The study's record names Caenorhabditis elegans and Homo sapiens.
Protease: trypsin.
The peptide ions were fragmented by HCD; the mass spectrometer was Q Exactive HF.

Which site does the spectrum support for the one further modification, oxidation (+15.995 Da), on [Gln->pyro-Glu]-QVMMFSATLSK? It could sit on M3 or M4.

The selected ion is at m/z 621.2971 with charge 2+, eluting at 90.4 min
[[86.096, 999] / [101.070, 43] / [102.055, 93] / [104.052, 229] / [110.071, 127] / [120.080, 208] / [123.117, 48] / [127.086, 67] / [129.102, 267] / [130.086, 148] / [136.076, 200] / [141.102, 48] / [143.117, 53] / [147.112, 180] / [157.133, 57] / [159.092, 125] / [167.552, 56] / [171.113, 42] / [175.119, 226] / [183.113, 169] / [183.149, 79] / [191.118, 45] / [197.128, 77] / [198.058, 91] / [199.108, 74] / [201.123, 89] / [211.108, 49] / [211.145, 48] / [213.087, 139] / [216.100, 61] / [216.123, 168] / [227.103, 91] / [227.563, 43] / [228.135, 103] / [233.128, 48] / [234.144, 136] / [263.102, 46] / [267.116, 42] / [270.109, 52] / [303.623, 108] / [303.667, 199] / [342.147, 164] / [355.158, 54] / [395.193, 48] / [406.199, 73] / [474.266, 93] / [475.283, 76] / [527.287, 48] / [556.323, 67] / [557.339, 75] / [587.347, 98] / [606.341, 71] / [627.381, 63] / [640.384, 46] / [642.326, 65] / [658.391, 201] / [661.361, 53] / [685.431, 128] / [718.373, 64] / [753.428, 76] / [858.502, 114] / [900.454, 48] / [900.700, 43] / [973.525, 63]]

M4, not M3, is consistent with b3 at 342.147 and y8 at 900.454. M4 bears the modification, and the peptide is [Gln->pyro-Glu]-QVMM[Oxidation]FSATLSK.

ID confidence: 99%
Fragment assignments:
Imm-L/I: 86.096
Imm-Q: 101.070
Imm-M: 104.052
Imm-F: 120.080
y1-H2O: 129.102
y1-NH3: 130.086
y1: 147.112
a2: 183.113
b2: 211.108
y2: 234.144
b3: 342.147
y6: 606.341
y7: 753.428
y8: 900.454
Probable second peptide in the scan: LGPDSLALALDR, 2+, precursor 620.85. Ions: b2 171.113, y1 175.119, y4 474.266, y5 587.347, y6 658.391, y8 858.502, y9 973.525